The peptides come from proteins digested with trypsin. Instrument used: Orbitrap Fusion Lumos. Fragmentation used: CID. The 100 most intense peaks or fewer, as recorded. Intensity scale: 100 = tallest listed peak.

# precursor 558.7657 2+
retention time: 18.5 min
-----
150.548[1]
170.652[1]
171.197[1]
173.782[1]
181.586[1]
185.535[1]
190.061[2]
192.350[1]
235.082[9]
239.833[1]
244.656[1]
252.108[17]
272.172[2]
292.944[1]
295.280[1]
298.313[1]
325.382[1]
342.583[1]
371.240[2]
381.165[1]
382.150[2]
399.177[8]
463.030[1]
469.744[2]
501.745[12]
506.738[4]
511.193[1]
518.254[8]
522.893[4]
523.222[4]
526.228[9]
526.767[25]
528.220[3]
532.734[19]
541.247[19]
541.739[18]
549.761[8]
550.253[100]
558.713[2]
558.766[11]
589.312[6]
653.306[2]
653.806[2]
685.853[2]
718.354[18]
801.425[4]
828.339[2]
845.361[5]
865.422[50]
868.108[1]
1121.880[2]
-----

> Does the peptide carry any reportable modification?
Yes, the peptide bears oxidation on M6.

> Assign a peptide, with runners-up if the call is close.
- NHFEAM[+15.9949]VPR	0.99

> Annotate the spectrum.
parent-NH3 2+ (550.25), y7 (865.42), parent-CH4SO 2+ (526.77), y6 (718.35), b2 (252.11), y8 2+ (501.75), parent 2+ (558.77), b2-NH3 (235.08), b3 (399.18), parent-H2O 2+ (549.76), y5 (589.31), b7 (845.36), y7-CH4SO (801.43), b4 (528.22), y2 (272.17), b3-NH3 (382.15), b7-NH3 (828.34), y8-CH4SO 2+ (469.74), y3 (371.24), b3-H2O (381.17), b4-NH3 (511.19)

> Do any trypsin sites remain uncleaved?
Zero.

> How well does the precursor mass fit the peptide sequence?
Expected m/z 558.7664; deviation -1.2 ppm.

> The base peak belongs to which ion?
Assignment for m/z 550.253: parent-NH3 2+, i.e. the whole peptide after loss of ammonia.

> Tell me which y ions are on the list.
y2, y3, y5, y6, y7 and y8.